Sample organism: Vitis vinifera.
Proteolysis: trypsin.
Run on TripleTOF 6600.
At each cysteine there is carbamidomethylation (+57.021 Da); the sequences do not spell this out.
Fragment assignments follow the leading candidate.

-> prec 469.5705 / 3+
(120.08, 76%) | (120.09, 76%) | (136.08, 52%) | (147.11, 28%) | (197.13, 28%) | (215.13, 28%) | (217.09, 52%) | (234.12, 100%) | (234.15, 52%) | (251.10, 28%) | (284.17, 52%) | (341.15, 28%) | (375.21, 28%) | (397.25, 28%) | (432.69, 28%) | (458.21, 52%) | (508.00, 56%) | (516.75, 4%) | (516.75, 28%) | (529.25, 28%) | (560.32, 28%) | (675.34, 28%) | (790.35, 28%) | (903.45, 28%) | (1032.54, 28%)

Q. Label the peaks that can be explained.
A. 147.11 is y1, 284.17 is y2, 397.25 is y3, 560.32 is y4, 675.34 is y5, 790.35 is y6, 903.45 is y7, 1032.54 is y8, 516.75 is y8²⁺, 375.21 is b3, 234.12 is a2, 529.25 is int DYIH, 136.08 is Y immonium

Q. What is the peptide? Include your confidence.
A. NFIELDDYIHK (prob. 99%)